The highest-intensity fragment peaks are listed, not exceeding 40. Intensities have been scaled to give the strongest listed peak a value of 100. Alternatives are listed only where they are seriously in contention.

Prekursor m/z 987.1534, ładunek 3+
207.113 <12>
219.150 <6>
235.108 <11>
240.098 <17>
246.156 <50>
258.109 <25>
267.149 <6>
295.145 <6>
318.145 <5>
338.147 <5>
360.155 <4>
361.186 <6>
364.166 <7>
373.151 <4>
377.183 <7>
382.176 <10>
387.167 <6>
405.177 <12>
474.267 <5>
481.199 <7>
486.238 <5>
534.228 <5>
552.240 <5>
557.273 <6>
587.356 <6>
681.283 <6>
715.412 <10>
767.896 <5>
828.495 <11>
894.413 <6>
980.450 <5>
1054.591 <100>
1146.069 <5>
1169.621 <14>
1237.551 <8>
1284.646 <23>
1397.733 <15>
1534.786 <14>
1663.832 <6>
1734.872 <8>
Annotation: 1054.591 (y9); 246.156 (y2); 258.109 (b3-H2O); 1284.646 (y11); 1397.733 (y12); 1169.621 (y10); 1534.786 (y13); 207.113 (int. SF-CO); 405.177 (b4-H2O); 235.108 (int. SF); 828.495 (y7); 382.176 (int. SFF); 715.412 (y6); 1734.872 (y15); 364.166 (int. SFF-H2O); 267.149 (int. FF-CO); 295.145 (int. FF); 361.186 (y3); 587.356 (y5); 1663.832 (y14); 338.147 (int. AEH); 474.267 (y4); 486.238 (int. ADWL); 767.896 (y13 2+); 1146.069 (y20 2+); 552.240 (b5-H2O); 373.151 (int. ADW)
Possible identities:
- STSFFVAADWLAEHIDDPEIQIIDAR | 99%
PTMs: none | Bond coverage: 14 of 25 | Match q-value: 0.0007 | Neutral mass: 2958.438 Da | Stretches of unproven order: S1-V6, A7-L11, P18-E19, A25-R26

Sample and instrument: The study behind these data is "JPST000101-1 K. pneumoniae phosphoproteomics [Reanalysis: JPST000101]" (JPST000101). Sample: Klebsiella pneumoniae. The sample: extract: phosphopeptide enrichment. Cleavage enzyme: trypsin. Run on TripleTOF 5600.